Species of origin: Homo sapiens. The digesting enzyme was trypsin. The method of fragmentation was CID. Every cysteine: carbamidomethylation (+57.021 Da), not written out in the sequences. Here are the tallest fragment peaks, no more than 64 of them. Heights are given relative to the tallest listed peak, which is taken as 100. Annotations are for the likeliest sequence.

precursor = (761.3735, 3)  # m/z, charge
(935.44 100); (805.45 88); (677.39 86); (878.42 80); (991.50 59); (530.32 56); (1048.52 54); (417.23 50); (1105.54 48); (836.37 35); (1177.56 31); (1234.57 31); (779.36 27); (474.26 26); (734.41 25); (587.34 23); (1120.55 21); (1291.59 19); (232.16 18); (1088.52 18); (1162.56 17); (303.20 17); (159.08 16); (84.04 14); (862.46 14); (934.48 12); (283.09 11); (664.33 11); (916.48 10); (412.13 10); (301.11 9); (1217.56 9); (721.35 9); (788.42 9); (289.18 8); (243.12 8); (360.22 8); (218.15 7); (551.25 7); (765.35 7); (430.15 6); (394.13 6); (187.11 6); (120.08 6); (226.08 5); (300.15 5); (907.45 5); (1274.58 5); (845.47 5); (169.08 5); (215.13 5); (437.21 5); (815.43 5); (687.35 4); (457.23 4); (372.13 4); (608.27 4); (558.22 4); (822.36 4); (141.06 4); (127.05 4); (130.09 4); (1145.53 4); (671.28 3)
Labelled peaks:
935.44: y19-NH3^2
878.42: b9
991.50: b10
1048.52: b11
417.23: y4
1105.54: b12
1177.56: y11
1234.57: y12
474.26: y5
1291.59: b14
1088.52: b12-NH3
1162.56: b13
84.04: E-H2O immonium
301.11: internal-GGGE
1217.56: y12-NH3
360.22: y3
1274.58: b14-NH3
457.23: y5-NH3
130.09: y1-NH3
1145.53: b13-NH3
Top hit: APVQNEAPALGGGEYQEPGGNVK - 90%
Modifications: none | Molecular formula: C98H152N28O35 | Backbone bonds with an ion: 9 of 22 | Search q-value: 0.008 | From protein: Protein BEX5 (BEX5, Q5H9J7) | Species: Homo sapiens | Observed mass: 2281.099 Da | Order not shown by the fragments: A1-A9, Y15-P18, N21-K23